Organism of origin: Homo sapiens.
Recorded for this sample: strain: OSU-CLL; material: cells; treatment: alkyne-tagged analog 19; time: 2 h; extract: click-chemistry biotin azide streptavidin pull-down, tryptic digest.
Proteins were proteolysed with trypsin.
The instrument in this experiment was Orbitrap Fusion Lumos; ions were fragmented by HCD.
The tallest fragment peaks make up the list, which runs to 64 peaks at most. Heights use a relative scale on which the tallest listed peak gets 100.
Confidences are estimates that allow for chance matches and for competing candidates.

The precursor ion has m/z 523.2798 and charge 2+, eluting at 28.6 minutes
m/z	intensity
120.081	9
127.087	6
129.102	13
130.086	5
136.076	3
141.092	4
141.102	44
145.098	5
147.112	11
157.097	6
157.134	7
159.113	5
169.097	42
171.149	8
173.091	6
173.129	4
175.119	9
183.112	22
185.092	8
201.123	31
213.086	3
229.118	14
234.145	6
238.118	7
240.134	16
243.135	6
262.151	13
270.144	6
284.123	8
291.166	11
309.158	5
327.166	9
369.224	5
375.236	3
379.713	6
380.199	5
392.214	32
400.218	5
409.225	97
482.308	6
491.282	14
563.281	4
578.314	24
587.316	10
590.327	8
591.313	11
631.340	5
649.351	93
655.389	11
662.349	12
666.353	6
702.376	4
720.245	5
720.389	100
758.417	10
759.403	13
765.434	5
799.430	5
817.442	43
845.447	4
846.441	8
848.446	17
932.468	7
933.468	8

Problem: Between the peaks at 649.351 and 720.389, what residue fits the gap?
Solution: It works out to 71.038, which fits alanine (A) (residue mass 71.037).

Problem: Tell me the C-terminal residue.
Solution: K (lysine).

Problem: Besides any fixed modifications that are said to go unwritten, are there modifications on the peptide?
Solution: Negative.

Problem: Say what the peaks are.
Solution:
* 147.11 = y1+ +K
* 234.15 = y2+ +S
* 291.17 = y3+ +G
* 392.21 = y4+ +T
* 491.28 = y5+ +V
* 578.31 = y6+ +S
* 649.35 = y7+ +A
* 720.39 = y8+ +A
* 817.44 = y9+ +P
* 409.23 = y9++
* 932.47 = y10+ +D
* 229.12 = b2+ +LD
* 129.10 = y1-H2O+
* 130.09 = y1-NH3+
* 631.34 = y7-H2O+
* 702.38 = y8-H2O+
* 799.43 = y9-H2O+
* 400.22 = y9-H2O++
* 201.12 = a2+
* 141.10 = internal PA-CO
* 169.10 = internal PA
* 185.09 = internal DP-CO
* 213.09 = internal DP
* 240.13 = internal PAA
* 284.12 = internal DPA
* 327.17 = internal PAAS
* 933.47 = y10+ M+1

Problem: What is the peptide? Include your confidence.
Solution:
#1 LDPAASVTGSK 99%

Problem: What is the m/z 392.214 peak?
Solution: m/z 392.214 is assigned as y4+, that is, the last 4 residues (TGSK), charge 1+.

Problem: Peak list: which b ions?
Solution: b2.